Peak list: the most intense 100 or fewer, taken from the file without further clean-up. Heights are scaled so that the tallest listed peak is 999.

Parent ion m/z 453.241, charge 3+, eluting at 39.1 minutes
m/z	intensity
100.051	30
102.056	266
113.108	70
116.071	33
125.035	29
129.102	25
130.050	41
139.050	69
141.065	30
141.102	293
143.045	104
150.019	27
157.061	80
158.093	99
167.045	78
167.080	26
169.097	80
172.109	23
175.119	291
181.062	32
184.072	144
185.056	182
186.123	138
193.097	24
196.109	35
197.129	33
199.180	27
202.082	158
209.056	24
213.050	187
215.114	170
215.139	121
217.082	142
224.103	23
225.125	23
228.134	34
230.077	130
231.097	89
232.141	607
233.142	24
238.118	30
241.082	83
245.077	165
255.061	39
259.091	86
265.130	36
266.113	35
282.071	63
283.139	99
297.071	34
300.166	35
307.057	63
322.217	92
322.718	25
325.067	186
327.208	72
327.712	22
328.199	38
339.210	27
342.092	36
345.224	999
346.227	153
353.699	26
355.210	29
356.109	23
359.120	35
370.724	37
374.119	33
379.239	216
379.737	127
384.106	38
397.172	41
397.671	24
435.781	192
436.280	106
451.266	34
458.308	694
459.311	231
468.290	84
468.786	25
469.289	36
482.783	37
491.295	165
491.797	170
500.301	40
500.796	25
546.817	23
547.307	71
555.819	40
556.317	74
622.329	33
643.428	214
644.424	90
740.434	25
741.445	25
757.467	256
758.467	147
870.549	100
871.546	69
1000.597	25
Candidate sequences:
- NDEELNK[+57.0215]LLGR | 90%
Modifications: carbamidomethylation on K7
Elemental formula: C56H96N18O21
Theoretical neutral mass: 1356.6997 Da
Intensity explained: 68%
Bond coverage: 10 of 10
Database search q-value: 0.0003
Observed mass: 1356.701 Da
Peaks accounted for:
345.224,y3
458.308,y4
232.141,y2
175.119,y1
102.056,imm(E)
757.467,y6
459.311,y4 M+1
379.239,y6 2+
643.428,y5
435.781,y7 2+
213.050,b2-NH3
215.114,y2-NH3
491.797,y8-H2O 2+ M+1
491.295,y8-H2O 2+
245.077,int(DE)
202.082,a2
346.227,y3 M+1
758.467,y6 M+1
217.082,int(DE-CO)
230.077,b2
379.737,y6 2+ M+1
436.280,y7 2+ M+1
870.549,y7
158.093,y1-NH3
322.217,y5 2+
231.097,int(EE-CO)
259.091,int(EE)
241.082,int(EE-H2O)
871.546,y7 M+1
500.301,y8 2+
555.819,y9-H2O 2+
328.199,y3-NH3
370.724,y6-NH3 2+
342.092,b3-NH3
359.120,b3
300.166,int(NK[+57.0215])
228.134,int(LN)
374.119,int(DEE)
622.329,y10 2+
322.718,y5 2+ M+1
740.434,y6-NH3
233.142,y2 M+1
356.109,int(DEE-H2O)

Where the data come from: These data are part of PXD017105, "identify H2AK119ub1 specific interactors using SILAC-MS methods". In terms of species, the sample is from Homo sapiens. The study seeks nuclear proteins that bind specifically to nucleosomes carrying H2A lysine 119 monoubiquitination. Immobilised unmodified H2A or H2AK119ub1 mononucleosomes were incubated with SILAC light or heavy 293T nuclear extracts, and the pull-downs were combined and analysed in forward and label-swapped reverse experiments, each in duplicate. Recorded for this sample: strain: HEK293T; material: nuclear extract pull-down; extract: mononucleosome pull-down, in-gel digest; bait: H2AK119ub1 mononucleosome and unmodified H2A mononucleosome mixed. The protease here was trypsin. Mass spectrometer: Q Exactive. Fragmentation method: HCD.